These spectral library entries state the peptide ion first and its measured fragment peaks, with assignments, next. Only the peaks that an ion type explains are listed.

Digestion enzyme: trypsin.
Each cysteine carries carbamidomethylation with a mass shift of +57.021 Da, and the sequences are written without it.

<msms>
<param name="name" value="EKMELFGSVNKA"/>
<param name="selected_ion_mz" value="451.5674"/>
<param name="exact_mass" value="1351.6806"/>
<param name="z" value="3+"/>
<peak_list>
<p mz="102.06" intensity="5" ion="a1"/>
<p mz="104.05" intensity="8" ion="immonium M"/>
<p mz="120.08" intensity="100" ion="immonium F"/>
<p mz="200.14" intensity="5" ion="y2-H2O"/>
<p mz="201.12" intensity="7" ion="y2-NH3"/>
<p mz="218.15" intensity="11" ion="y2"/>
<p mz="240.13" intensity="6" ion="b2-H2O"/>
<p mz="259.65" intensity="3" ion="y5++"/>
<p mz="332.19" intensity="15" ion="y3"/>
<p mz="374.17" intensity="5" ion="int(MEL)"/>
<p mz="431.26" intensity="7" ion="y4"/>
<p mz="500.21" intensity="8" ion="b4-H2O"/>
<p mz="518.22" intensity="5" ion="b4"/>
<p mz="518.30" intensity="8" ion="y5"/>
<p mz="557.30" intensity="7" ion="y6-H2O"/>
<p mz="558.29" intensity="5" ion="y6-NH3"/>
<p mz="575.31" intensity="30" ion="y6"/>
<p mz="613.30" intensity="10" ion="b5-H2O"/>
<p mz="631.31" intensity="7" ion="b5"/>
<p mz="722.38" intensity="6" ion="y7"/>
</peak_list>
</msms>
Estimated probability: 99%